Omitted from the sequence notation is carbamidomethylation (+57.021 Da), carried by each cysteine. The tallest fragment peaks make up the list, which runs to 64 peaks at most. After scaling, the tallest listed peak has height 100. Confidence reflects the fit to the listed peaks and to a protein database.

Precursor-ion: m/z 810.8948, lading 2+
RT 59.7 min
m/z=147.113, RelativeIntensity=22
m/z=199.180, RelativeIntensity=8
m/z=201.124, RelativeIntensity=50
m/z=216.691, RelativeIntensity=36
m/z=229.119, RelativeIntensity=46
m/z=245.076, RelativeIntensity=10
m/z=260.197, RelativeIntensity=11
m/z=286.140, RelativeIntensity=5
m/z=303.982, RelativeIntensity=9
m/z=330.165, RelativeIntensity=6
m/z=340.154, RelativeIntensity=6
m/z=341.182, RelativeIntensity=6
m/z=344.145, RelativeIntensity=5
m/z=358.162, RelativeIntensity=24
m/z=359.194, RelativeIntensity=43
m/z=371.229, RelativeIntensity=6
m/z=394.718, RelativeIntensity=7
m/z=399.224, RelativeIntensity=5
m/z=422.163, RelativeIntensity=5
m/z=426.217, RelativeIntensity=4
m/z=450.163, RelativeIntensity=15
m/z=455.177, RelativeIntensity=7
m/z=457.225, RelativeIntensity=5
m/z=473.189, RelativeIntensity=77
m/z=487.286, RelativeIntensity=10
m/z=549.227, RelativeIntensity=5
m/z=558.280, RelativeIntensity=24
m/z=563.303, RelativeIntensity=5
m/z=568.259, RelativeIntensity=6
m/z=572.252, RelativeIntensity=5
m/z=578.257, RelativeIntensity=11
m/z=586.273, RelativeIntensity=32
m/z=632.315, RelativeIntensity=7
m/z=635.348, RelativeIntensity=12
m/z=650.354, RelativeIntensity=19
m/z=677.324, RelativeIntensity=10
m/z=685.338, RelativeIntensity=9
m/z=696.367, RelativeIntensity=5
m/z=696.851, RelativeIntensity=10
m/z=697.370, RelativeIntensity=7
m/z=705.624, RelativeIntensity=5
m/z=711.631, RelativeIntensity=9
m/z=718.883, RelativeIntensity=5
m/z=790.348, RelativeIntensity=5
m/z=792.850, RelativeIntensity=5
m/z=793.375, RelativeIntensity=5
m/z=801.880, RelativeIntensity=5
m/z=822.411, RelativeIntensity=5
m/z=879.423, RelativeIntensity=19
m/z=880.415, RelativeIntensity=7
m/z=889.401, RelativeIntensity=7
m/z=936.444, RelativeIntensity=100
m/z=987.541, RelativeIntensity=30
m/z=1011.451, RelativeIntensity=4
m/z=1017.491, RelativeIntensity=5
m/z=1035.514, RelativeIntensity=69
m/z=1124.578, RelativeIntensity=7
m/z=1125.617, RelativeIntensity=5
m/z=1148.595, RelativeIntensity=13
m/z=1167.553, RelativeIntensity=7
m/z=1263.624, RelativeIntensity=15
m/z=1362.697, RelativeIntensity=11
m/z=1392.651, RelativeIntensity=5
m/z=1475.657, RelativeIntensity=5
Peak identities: y1 at 147.113, y3 at 359.194, y4 at 487.286, y5 at 650.354, y8 at 879.423, y9 at 936.444, y10 at 1035.514, y11 at 1148.595, y12 at 1263.624, y12^2 at 632.315, b2 at 229.119, b3 at 358.162, b4 at 473.189, b5 at 586.273, b6 at 685.338, y3-H2O at 341.182, b3-H2O at 340.154, b4-H2O at 455.177, b5-H2O at 568.259, a2 at 201.124, a3 at 330.165, a5 at 558.280, p-H2O^2 at 801.880, internal ED at 245.076
Rank 1: DLEDIVGGGDYKPDK, high
Mods: none | Theoretical neutral mass: 1619.7679 Da | Precursor error: +4.4 ppm | Cleavages seen: 10 of 14 | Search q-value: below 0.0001 | Protein: CD99 antigen-like protein 2 (CD99L2, A1A4K1) | Order taken from the database: D1-L2, G8-D10, P13-D14

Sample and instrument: Source organism: Bos taurus. Sample conditions: material: testes parenchyma. The peptides result from digestion with trypsin. Instrument: Q Exactive (fragmentation by HCD).